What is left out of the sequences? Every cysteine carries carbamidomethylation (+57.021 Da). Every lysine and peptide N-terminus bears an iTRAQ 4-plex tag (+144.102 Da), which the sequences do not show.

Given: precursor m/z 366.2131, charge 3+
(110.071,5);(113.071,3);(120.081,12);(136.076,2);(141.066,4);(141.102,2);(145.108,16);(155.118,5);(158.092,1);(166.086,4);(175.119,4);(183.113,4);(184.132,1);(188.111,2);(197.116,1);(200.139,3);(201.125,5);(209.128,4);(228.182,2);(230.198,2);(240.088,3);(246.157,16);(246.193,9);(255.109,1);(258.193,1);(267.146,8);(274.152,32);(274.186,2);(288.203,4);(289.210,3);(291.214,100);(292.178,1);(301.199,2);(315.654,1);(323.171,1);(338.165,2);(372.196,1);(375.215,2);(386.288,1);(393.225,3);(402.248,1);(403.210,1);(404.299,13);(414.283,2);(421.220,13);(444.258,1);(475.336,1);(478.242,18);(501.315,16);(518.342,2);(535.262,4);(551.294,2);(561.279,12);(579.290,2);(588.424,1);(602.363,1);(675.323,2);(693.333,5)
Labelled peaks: y(1) (291.214), y(2) (404.299), y(3) (518.342), b(1) (274.152), b(2) (421.220), b(3) (478.242), b(4) (579.290), b(5) (693.333), y(1)-NH3 (274.186), y(2)-H2O (386.288), y(3)-NH3 (501.315), y(4)-NH3 (602.363), b(2)-H2O (403.210), b(4)-H2O (561.279), b(5)-H2O (675.323), a(1) (246.157), a(2) (393.225), a(4) (551.294), imm F (120.081), cleaved tag (145.108)
Suggested sequence: EFGTNIK, probability 99%
Mods: only the fixed ones | Calculated monoisotopic mass: 1095.6168 Da | Error: +0.6 ppm | Backbone bonds with an ion: 6 of 6 | Organism: Mus musculus | Residues the ladder does not order: none

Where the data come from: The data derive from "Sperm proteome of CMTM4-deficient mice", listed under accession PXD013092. Organism of origin: Mus musculus. Experimental condition: material: sperm; itraq mix: Cmtm4 knockout and wild type. The proteins underwent trypsin digestion. Instrument = Q Exactive.